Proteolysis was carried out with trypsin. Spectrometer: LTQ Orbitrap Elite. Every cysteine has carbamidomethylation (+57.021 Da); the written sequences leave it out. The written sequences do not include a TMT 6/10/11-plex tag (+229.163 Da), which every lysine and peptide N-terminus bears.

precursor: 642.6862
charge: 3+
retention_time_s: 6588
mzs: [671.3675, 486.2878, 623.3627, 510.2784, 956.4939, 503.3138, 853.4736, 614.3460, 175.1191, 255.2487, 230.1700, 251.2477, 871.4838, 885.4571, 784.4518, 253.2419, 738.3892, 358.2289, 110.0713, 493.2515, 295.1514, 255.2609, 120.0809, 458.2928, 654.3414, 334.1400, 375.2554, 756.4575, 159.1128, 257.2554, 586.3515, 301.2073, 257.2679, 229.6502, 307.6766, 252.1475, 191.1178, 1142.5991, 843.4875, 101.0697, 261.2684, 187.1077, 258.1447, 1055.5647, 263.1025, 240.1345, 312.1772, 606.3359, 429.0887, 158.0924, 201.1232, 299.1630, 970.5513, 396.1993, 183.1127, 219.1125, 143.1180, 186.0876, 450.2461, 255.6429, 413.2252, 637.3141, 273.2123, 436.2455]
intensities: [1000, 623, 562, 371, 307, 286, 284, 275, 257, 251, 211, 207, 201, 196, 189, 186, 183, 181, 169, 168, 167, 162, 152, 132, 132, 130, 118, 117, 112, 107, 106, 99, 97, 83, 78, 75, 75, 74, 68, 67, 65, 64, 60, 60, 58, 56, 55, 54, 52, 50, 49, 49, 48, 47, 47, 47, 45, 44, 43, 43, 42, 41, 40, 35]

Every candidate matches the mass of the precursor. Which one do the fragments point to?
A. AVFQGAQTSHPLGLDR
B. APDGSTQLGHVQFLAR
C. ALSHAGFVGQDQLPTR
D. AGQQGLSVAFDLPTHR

Result: D, AGQQGLSVAFDLPTHR. Totals of matched b and y ions: 2 for A, 2 for B, 2 for C and 19 for D.

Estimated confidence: 99%
Annotated peaks:
ion	m/z
Imm-Q	101.0697
Imm-H	110.0713
Imm-F	120.0809
y1-NH3	158.0924
internal SV-CO	159.1128
y1	175.1191
internal LS-H2O	183.1127
internal GQ	186.0876
internal SV	187.1077
internal AF-CO	191.1178
internal LS	201.1232
internal AF	219.1125
tag ion	230.1700
internal GLS-H2O	240.1345
y4 2+	255.6429
internal GLS	258.1447
internal FD	263.1025
a1	273.2123
y2-NH3	295.1514
b1	301.2073
y2	312.1772
internal AFD	334.1400
b2	358.2289
y3-NH3	396.1993
y3	413.2252
a3	458.2928
b3	486.2878
y4-NH3	493.2515
y4	510.2784
a4	586.3515
y5-NH3	606.3359
b4	614.3460
y5	623.3627
b5-NH3	654.3414
b5	671.3675
y6	738.3892
a6	756.4575
b6	784.4518
a7	843.4875
b7-H2O	853.4736
b7	871.4838
y7	885.4571
y8	956.4939
b8	970.5513
y9	1055.5647
y10	1142.5991